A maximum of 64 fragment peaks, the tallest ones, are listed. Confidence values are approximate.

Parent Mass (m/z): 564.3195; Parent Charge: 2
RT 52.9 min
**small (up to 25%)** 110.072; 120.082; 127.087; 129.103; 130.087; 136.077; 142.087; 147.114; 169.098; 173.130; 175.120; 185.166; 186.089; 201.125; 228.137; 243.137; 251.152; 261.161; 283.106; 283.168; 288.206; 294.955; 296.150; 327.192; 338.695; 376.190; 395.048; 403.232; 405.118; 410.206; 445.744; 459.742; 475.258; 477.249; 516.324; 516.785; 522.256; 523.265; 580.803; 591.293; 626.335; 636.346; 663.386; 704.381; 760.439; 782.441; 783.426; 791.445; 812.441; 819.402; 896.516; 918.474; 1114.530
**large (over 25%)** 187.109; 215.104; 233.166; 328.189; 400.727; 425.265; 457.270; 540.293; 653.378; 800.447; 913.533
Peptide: DVLFLDHIR
P(correct): 0.99
PTMs: none; Formula: C52H82N14O14; Calculated monoisotopic mass: 1126.6135 Da; Error: +9.7 ppm; Bond coverage: 7 of 8; From protein: Protein phosphatase 1 regulatory subunit 27 (PPP1R27, Q86WC6); Observed mass: 1126.624 Da
Peak annotations: 110.072 [imm(H)], 120.082 [imm(F)], 175.120 [y1], 187.109 [a2], 215.104 [b2], 233.166 [LF-CO internal], 251.152 [HI internal], 261.161 [LF internal], 288.206 [y2], 327.192 [y5++], 328.189 [b3], 376.190 [FLD internal], 400.727 [y6++], 425.265 [y3], 457.270 [y7++], 475.258 [b4], 523.265 [y4-NH3], 540.293 [y4], 636.346 [y5-NH3], 653.378 [y5], 782.441 [y6-H2O], 783.426 [y6-NH3], 800.447 [y6], 913.533 [y7]

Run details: The sample was prepared from Homo sapiens. MS/MS fragmentation: HCD.